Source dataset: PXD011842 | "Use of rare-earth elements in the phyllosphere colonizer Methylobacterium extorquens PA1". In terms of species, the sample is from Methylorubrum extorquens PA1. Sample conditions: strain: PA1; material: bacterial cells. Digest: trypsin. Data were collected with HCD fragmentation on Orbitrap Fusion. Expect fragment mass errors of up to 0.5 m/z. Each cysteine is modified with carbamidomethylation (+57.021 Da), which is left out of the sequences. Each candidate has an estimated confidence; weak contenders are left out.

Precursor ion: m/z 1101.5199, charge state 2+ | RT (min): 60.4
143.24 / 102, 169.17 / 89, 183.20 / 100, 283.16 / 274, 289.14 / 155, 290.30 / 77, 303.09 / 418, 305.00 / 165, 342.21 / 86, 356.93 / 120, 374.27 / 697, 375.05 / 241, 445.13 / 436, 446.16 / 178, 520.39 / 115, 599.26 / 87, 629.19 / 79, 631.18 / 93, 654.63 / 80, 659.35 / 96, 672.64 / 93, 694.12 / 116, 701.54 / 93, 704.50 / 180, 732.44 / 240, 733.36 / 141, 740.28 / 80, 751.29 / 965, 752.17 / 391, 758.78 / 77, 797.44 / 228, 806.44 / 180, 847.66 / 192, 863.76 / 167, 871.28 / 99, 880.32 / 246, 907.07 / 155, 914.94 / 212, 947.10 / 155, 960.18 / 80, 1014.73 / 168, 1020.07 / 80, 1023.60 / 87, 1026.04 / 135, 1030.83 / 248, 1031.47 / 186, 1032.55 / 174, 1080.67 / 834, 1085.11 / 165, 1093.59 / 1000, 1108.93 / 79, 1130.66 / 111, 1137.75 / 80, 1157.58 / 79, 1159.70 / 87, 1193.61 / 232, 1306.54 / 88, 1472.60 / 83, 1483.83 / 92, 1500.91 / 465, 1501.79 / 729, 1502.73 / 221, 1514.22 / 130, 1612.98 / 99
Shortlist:
1. (carb)-VCAAEQPPLSMKDGSGLENR | very likely, 90%
Molecular formula: C89H148N28O33S2
Mass error: +2.2 ppm
Matched intensity: 37%
Cleavages seen: 11 of 19
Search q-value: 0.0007
Peak identities:
y14++: 751.29
b3: 374.27
y14: 1500.91
b4: 445.13
b2: 303.09
y19++: 1030.83
y7: 732.44
y11: 1193.61
y17++: 914.94
y8: 847.66
b4 isotope: 446.16
b19++: 1014.73
y2: 289.14
y7 isotope: 733.36
b1: 143.24
y14-NH3: 1483.83
y12: 1306.54